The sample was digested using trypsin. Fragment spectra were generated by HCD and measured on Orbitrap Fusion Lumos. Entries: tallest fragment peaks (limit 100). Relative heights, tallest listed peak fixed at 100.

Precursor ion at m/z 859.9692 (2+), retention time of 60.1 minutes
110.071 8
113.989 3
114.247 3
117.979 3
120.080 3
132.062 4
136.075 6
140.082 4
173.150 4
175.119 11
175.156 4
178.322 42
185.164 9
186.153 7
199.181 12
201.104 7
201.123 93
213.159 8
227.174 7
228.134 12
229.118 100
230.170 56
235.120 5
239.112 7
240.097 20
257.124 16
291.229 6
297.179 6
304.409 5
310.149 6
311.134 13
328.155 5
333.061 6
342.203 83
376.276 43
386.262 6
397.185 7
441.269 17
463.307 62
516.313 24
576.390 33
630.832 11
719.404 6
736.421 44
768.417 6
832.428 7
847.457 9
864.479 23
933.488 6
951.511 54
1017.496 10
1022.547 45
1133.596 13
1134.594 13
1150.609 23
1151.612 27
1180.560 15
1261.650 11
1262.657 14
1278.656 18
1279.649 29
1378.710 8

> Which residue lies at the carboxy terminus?
It is lysine (K).

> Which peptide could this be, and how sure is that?
1) DLLVQQASQC[Carbamidomethyl]LSK[TMT6plex] | 0.99

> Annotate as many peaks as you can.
{"b2": 229.118, "a2": 201.123, "b3": 342.203, "y2": 463.307, "cleaved tag": 230.170, "y6": 951.511, "y7": 1022.547, "y4": 736.421, "y1": 376.276, "y3": 576.390, "y8 iso1": 1151.612, "y5": 864.479, "y8": 1150.609, "y9": 1278.656, "b4": 441.269, "internal-QQ": 257.124, "y9-NH3 iso1": 1262.657, "internal-LL-CO": 199.181, "internal-VQ": 228.134, "y9-H2O(2+)": 630.832, "y9-NH3": 1261.650, "y5-NH3": 847.457, "internal-LV-CO": 185.164, "internal-LV": 213.159, "internal-LL": 227.174, "b7": 768.417}

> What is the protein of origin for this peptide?
Heterogeneous nuclear ribonucleoprotein U-like protein 2 (HNRNPUL2, Q1KMD3), residues 509 to 521.

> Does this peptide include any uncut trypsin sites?
No, none.

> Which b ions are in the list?
b2, b3, b4 and b7.